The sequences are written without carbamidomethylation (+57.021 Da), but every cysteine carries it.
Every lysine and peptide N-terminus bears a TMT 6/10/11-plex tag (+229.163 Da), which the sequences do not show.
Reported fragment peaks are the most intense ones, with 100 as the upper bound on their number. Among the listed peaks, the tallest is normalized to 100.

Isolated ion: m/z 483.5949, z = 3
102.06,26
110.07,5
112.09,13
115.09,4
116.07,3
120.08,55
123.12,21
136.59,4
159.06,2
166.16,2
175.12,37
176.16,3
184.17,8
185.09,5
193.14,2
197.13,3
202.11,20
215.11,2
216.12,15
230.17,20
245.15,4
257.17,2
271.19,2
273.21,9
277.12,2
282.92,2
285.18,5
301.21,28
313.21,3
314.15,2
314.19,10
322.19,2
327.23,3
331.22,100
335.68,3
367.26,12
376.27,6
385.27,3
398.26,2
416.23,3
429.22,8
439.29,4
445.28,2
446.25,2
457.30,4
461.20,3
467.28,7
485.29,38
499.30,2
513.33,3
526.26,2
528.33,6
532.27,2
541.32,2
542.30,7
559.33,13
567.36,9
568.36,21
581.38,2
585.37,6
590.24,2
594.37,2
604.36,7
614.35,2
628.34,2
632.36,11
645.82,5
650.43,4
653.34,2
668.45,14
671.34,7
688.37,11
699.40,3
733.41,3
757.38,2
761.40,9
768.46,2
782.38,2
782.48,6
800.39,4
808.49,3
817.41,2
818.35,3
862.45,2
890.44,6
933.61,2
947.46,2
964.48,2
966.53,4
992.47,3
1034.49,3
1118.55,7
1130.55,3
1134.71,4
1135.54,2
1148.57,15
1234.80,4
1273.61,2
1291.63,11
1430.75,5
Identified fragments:
immonium E 102.06
immonium R-17 112.09
immonium F 120.08
y1 175.12
internal-PS 185.09
y3-17^2 215.11
intact tag 230.17
a1 273.21
internal-FE 277.12
b1 301.21
y2-18 313.21
y2-17 314.19
y2 331.22
y5-18^2 335.68
b2 398.26
y3-17 429.22
y3 446.25
a3 457.30
internal-PSFE 461.20
b3-18 467.28
b3 485.29
y8^2 526.26
y4-18 541.32
y4-17 542.30
y4 559.33
internal-PSFEE 590.24
a4 604.36
b4-18 614.35
b4 632.36
y5-17 671.34
y5 688.37
a5 733.41
b5 761.40
y6-17 800.39
y6 817.41
a6 862.45
b6 890.44
y7-17 947.46
y7 964.48
y8-17 1034.49
b8 1118.55
y9-18 1130.55
y9 1148.57
Suggested sequence: APSFEEIDRR
Estimated probability: 0.99
Other candidates: -
Mods: only the fixed ones
Molecular formula: C60[13C]4H102N17[15N]O20
Theoretical neutral mass: 1447.7622 Da
Matched intensity: 64%
Bonds covered: 9 of 9
Protein match: NADH dehydrogenase [ubiquinone] 1 beta subcomplex subunit 10 (NEMVEDRAFT_v1g210238, A7SCQ9)
Species: Nematostella vectensis
Precursor neutral mass: 1447.763 Da
Stretches of unproven order: none

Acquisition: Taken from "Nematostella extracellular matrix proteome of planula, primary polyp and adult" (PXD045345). Source organism: Nematostella vectensis. Experimental condition: material: decellularized mesoglea (extracellular matrix). Digestion of the proteins employed trypsin. Acquisition instrument: Q Exactive.